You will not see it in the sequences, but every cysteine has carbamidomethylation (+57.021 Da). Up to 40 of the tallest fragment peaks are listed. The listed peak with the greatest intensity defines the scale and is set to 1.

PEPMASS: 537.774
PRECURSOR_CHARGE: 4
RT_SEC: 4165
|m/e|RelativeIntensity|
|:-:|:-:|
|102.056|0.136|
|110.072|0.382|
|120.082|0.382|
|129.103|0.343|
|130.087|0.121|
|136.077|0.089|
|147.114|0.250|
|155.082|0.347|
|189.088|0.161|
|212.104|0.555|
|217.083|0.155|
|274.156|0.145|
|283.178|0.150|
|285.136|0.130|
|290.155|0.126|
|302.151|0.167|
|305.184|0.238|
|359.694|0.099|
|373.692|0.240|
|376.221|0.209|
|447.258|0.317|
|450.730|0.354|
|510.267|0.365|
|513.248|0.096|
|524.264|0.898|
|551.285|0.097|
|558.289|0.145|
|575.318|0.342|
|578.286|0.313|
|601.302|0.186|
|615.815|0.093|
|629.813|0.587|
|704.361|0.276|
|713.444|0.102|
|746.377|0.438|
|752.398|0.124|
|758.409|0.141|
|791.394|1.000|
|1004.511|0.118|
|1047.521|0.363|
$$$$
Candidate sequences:
* HFGVHPAPGFPGGVSQ(deam)QAAGTK, 95%
Modified residues: deamidation on Q16 | Intensity explained: 86% | Source protein: Ubiquitin thioesterase OTU1 (YOD1, Q5VVQ6) | Location: 9-30 | Measured neutral mass: 2147.067 Da
Fragment assignments: imm. H at 110.07 | imm. F at 120.08 | y_1-H2O at 129.10 | y_1-NH3 at 130.09 | y_1 at 147.11 | internal PG at 155.08 | internal SQ(deam)-CO at 189.09 | internal PGG at 212.10 | internal SQ(deam) at 217.08 | b_2 at 285.14 | internal PGF at 302.15 | y_3 at 305.18 | b_7++ at 373.69 | y_4 at 376.22 | y_5 at 447.26 | b_9++ at 450.73 | internal PGFPGG at 513.25 | b_10++ at 524.26 | y_12++ at 551.29 | y_6-NH3 at 558.29 | y_6 at 575.32 | b_5 at 578.29 | b_12++ at 601.30 | y_13-H2O++ at 615.82 | b_13++ at 629.81 | y_7 at 704.36 | b_7 at 746.38 | y_8 at 791.39 | y_11 at 1004.51 | b_10 at 1047.52

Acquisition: Taxon: Homo sapiens. Sample conditions: material: saliva; clinical group: healthy; fraction: 5. Digestion was done with trypsin. Fragmentation used: HCD.